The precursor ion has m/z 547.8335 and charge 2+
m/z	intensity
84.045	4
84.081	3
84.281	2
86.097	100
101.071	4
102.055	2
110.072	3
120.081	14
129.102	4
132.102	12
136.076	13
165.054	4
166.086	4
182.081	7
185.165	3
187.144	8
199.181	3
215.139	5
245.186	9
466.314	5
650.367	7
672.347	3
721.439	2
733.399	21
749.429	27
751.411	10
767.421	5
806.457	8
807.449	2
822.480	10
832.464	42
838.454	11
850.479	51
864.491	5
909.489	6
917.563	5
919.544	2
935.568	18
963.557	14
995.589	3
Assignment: VPRLPGETLI, 0.99
Modified residues: none; Theoretical neutral mass: 1093.6495 Da; Mass error: +2.6 ppm; Bonds covered: 5 of 9; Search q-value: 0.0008; Taxon: Homo sapiens; Residues whose order the peaks leave open: P2-L4, P5-E7
Peaks accounted for: 84.045 immonium E-18 | 86.097 immonium L/I | 102.055 immonium E | 132.102 y1 | 187.144 TL-28 internal | 215.139 TL internal | 245.186 y2 | 466.314 b4 | 650.367 PRLPGE internal | 721.439 a7 | 749.429 b7 | 822.480 a8 | 832.464 b8-18 | 850.479 b8 | 935.568 a9 | 963.557 b9 | 995.589 y9

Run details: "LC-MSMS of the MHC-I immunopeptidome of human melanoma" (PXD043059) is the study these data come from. Species sampled: Homo sapiens. Sample details: extract: MHC class I immunoprecipitated peptides. The spectra come from peptides that were not subjected to protease digestion. Source instrument: orbitrap.